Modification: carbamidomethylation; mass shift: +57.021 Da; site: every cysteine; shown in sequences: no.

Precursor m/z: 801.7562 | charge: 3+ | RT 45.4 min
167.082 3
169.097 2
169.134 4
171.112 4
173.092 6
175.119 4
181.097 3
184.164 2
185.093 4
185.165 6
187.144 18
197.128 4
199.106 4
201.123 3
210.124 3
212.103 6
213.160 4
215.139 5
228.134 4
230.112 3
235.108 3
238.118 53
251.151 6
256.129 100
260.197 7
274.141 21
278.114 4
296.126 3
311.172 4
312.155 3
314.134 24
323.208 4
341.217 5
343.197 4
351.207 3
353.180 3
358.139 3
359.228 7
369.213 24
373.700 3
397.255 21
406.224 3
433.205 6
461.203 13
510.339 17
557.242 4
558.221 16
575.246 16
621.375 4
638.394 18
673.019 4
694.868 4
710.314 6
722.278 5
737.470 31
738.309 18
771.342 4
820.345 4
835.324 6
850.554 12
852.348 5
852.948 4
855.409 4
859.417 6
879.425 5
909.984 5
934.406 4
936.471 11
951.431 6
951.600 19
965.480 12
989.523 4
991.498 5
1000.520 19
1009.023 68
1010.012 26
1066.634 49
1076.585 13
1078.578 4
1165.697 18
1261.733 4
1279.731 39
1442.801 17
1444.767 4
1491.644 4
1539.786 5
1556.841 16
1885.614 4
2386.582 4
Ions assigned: 260.197 y2 +LK | 397.255 y3 +H | 510.339 y4 +L | 638.394 y5 +Q | 737.470 y6 +V | 850.554 y7 +L | 951.600 y8 +T | 1066.634 y9 +D | 1165.697 y10 +V | 1279.731 y11 +N | 1442.801 y12 +Y | 1556.841 y13 +N | 909.984 y15++ +DF | 1009.023 y17++ +PT | 173.092 b2 +AT | 274.141 b3 +T | 621.375 y5-NH3 | 1261.733 y11-H2O | 1000.520 y17-NH3++ | 256.129 b3-H2O | 369.213 b4-H2O | 171.112 internal PT-CO | 181.097 internal PT-H2O | 185.165 internal LV-CO | 187.144 internal TL-CO | 197.128 internal TL-H2O | 199.106 internal PT | 213.160 internal LV | 215.139 internal TL | 228.134 internal VQ | 251.151 internal LH | 278.114 internal NY | 296.126 internal PTD-H2O | 314.134 internal PTD | 341.217 internal LVQ | 461.203 internal PTDF | 575.246 internal PTDFN | 738.309 internal PTDFNY
Rank 1: ATTLPTDFNYNVDTLVQLHLK
Confidence: near certain, 99%
Precursor error: -0.6 ppm
Matched intensity: 67%
Neutral mass: 2402.247 Da
Stretches of unproven order: A1-T2, P5-T6, D7-F8, L20-K21

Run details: The sample originates from Homo sapiens. Sample conditions: run type: fraction series; strain: Hep3B; material: cells; health: hepatocellular carcinoma; method: Q Exactive, data-dependent LC-MS/MS; fraction: fraction 14. The technique used to fragment the peptides was HCD.